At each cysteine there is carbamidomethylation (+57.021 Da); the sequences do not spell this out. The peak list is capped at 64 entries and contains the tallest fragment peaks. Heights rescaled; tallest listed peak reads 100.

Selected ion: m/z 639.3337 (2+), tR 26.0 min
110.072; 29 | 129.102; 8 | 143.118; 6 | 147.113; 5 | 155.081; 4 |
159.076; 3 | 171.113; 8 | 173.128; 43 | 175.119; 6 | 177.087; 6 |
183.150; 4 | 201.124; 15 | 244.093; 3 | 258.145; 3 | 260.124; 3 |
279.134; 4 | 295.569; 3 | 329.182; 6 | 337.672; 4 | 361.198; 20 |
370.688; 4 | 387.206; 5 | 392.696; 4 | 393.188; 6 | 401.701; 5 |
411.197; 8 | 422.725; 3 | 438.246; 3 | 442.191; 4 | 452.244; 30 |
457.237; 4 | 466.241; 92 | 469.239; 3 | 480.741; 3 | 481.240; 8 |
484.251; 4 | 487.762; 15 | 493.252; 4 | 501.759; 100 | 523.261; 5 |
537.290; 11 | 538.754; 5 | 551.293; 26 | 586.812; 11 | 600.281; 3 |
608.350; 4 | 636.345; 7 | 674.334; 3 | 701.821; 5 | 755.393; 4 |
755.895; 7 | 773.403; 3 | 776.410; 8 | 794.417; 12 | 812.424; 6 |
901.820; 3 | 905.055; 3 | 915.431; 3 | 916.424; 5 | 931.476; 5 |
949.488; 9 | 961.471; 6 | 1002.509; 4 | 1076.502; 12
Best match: SIQHGISAHAVAS
Assignment confidence: 99%
PTMs: none; Formula: C54H88N18O18; Calculated monoisotopic mass: 1276.6524 Da; Intensity explained: 64%; Cleavages seen: 10 of 12; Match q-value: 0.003; Source protein: cystathionine gamma-lyase (A0A0F7SW21); Location: 260-272; Taxon: Phaffia rhodozyma; Cleavage: one end was not made by the enzyme; Order not shown by the fragments: S1-I2, S7-A8
Peak annotations:
177.087 → y2
484.251 → y5
812.424 → y9
949.488 → y10
201.124 → b2
329.182 → b3
466.241 → b4
523.261 → b5
636.345 → b6
794.417 → b8
931.476 → b9
1002.509 → b10
501.759 → b10^2
551.293 → b11^2
586.812 → b12^2
159.076 → y2-H2O
258.145 → y3-H2O
776.410 → b8-H2O
457.237 → b9-H2O^2
493.252 → b10-NH3^2
173.128 → a2
438.246 → a4
608.350 → a6
143.118 → internal GI-CO
171.113 → internal GI
110.072 → Imm-H

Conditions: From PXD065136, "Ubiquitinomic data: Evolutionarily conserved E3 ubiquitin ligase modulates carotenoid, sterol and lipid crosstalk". Sample origin: Phaffia rhodozyma. Recorded for this sample: strain: CBS 6938; genotype: wild type; material: cells; time: 12 h culture; extract: K-ε-GG ubiquitin remnant peptide enrichment. Proteolytic enzyme: trypsin. Fragmentation was carried out by HCD, with Q Exactive HF-X as the instrument.